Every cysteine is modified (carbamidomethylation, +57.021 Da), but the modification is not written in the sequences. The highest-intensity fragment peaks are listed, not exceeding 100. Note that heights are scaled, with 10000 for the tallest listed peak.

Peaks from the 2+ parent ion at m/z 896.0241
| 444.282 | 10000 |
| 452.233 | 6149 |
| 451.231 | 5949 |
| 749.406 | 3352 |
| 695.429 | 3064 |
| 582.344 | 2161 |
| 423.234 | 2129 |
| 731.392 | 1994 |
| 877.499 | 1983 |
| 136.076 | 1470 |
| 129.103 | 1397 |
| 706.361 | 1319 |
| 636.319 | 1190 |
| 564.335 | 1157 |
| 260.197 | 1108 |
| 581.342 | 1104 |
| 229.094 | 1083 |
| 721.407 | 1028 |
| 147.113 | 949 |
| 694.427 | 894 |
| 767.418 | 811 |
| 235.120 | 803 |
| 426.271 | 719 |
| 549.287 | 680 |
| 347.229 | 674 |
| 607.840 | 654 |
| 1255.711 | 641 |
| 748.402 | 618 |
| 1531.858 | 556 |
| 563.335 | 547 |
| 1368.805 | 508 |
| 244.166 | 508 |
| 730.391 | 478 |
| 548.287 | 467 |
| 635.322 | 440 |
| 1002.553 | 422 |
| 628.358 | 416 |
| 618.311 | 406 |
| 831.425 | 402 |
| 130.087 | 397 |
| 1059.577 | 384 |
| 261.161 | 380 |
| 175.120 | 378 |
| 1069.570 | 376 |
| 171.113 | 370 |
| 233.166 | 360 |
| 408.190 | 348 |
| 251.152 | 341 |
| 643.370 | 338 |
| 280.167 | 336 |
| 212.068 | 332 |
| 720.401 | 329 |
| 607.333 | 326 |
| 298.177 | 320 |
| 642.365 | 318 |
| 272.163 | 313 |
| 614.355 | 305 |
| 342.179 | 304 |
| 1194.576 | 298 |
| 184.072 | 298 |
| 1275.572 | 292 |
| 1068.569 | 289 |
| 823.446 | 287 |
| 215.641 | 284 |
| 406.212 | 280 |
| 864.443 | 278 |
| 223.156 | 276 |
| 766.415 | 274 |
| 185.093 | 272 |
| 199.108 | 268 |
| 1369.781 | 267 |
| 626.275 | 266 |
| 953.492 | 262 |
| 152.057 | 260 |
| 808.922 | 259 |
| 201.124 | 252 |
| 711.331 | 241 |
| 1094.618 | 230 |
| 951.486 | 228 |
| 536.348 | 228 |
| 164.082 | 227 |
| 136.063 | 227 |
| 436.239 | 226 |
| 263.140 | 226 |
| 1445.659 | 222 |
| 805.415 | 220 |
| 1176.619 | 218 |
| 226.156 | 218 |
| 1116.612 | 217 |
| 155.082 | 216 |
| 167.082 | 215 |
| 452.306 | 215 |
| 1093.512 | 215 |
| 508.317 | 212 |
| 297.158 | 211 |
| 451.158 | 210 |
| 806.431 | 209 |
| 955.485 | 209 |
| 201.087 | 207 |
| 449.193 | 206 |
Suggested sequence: YVVLRELEGPVLYLK [fairly high]
PTMs: none
Chemical formula: C86H139N19O22
Theoretical neutral mass: 1790.0342 Da
Backbone bonds with an ion: 7 of 14
Protein's organism: Ectocarpus siliculosus
Neutral mass: 1790.034 Da
Peak assignments: y1-H2O (129.10) | y1-NH3 (130.09) | imm Y (136.08) | y1 (147.11) | y2 (260.20) | b2 (263.14) | y4 (536.35) | b11++ (628.36) | b8 (1002.55) | b9 (1059.58) | b11 (1255.71) | b12 (1368.81) | b13 (1531.86)

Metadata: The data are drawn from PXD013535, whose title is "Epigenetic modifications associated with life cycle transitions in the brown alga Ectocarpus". The sample under study is from Ectocarpus siliculosus. Sample conditions: strain: Ec32; material: histones from isolated nuclei; extract: acid-extracted histones, SDS-PAGE gel band, protease digest. Enzyme: trypsin. Instrument used: Q Exactive HF-X. Fragmentation used: HCD.